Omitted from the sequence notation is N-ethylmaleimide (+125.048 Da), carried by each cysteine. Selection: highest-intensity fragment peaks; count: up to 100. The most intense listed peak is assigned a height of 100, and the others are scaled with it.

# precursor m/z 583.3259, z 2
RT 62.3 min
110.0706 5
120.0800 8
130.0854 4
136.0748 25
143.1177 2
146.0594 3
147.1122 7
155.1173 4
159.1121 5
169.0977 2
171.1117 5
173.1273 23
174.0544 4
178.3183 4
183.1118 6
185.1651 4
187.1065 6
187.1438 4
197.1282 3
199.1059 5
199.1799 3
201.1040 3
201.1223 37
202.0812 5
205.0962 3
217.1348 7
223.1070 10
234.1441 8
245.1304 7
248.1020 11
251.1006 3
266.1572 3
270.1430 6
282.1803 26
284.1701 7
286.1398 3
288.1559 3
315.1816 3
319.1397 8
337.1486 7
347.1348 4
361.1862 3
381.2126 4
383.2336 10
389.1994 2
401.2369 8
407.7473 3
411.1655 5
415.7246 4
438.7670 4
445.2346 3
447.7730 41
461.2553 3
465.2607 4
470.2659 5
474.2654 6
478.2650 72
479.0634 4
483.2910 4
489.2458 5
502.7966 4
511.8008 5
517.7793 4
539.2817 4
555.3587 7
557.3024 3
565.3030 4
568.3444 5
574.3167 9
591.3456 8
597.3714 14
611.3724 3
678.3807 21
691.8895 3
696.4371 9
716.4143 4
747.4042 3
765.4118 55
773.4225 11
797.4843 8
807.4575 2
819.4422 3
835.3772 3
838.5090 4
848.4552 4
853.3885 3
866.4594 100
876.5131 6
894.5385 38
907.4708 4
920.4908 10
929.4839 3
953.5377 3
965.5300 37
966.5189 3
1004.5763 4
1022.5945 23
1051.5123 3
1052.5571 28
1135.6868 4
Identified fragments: {"y8+": 866.4594, "y4+": 478.2650, "y7+": 765.4118, "b2+": 201.1223, "y9+": 965.5300, "y10+": 1052.5571, "b3-H2O+": 282.1803, "a2+": 173.1273, "y6+": 678.3807, "prec-H2O++": 574.3167, "y5+": 591.3456, "b4+": 401.2369, "immonium F": 120.0800, "y2+": 234.1441, "y1+": 147.1122, "b2-H2O+": 183.1118, "int(SV)": 187.1065, "y9-H2O++": 474.2654, "int(SVT-H2O)": 270.1430, "int(SV-CO)": 159.1121, "y3+": 381.2126, "y1-NH3+": 130.0854, "y8-H2O+": 848.4552, "y10-H2O++": 517.7793, "int(SVT)": 288.1559, "y7-H2O+": 747.4042, "int(SV-H2O)": 169.0977, "int(TSSI)": 389.1994}
Candidate: LSVTSSIPFSK, 0.99
Mods: none; Formula: C53H88N12O17; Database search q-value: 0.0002; Measured neutral mass: 1164.637 Da; Order taken from the database: none

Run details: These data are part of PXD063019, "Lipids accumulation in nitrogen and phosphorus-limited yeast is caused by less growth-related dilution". The study covers Yarrowia lipolytica and Rhodotorula toruloides. Sample details: strain: IFO0880; material: cells; method: label-free data-dependent acquisition, Orbitrap Fusion Lumos. Protease for the digest: trypsin. Fragmentation method: HCD.